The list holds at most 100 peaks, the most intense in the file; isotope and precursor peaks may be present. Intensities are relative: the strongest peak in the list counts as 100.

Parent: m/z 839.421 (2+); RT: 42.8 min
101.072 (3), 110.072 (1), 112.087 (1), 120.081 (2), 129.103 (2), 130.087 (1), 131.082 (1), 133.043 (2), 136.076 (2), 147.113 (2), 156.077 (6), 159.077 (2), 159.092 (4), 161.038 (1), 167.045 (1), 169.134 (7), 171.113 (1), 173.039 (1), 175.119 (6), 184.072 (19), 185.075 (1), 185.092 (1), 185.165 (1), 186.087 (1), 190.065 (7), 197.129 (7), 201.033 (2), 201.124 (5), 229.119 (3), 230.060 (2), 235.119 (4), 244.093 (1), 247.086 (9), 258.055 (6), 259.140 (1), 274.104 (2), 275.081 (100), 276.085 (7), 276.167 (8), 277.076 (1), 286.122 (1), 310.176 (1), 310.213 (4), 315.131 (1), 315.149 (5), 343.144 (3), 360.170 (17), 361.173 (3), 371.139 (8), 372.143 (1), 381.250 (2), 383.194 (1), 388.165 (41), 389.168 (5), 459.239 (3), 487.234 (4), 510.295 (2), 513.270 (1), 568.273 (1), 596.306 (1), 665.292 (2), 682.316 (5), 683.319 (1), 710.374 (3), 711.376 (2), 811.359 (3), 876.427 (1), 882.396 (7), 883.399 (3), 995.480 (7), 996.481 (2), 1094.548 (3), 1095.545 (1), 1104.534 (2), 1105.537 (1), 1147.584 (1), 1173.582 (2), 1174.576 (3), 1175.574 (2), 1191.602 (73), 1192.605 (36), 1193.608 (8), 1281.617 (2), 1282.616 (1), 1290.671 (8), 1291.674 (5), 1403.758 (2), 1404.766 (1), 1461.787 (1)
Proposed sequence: (cam)-C(cam)GLVPVLAENYETR
Certainty: 75%
Other candidates: none in contention
Annotated peaks: y1 = 175.119, y2 = 276.167, y4 = 568.273, y5 = 682.316, y6 = 811.359, y7 = 882.396, y8 = 995.480, y9 = 1094.548, y10 = 1191.602, y10^2 = 596.306, y11 = 1290.671, y12 = 1403.758, b2 = 275.081, b3 = 388.165, b4 = 487.234, y2-17 = 259.140, y5-17 = 665.292, y10-18 = 1173.582, y10-17 = 1174.576, a1 = 190.065, a2 = 247.086, a3 = 360.170, a4 = 459.239, internal VP-28 = 169.134, internal GL = 171.113, internal VP = 197.129, internal EN = 244.093, internal LVP = 310.213, internal AEN = 315.131, internal PVLA = 381.250, internal PVLAE = 510.295, immonium R-17 = 112.087, immonium C(cam) = 133.043, immonium Y = 136.076, b2 13C = 276.085, a3 13C = 361.173, b3 13C = 389.168, y5 13C = 683.319, y7 13C = 883.399, y8 13C = 996.481, y9 13C = 1095.545, y10-17 13C = 1175.574, y10 13C = 1192.605, y10 13C2 = 1193.608, y11 13C = 1291.674, y12 13C = 1404.766

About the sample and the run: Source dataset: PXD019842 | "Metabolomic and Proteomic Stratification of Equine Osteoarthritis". The sample under study is from Equus caballus. Conditions of this sample: material: synovial fluid; extract: native (no depletion). Protease used: trypsin. Instrument: Q Exactive.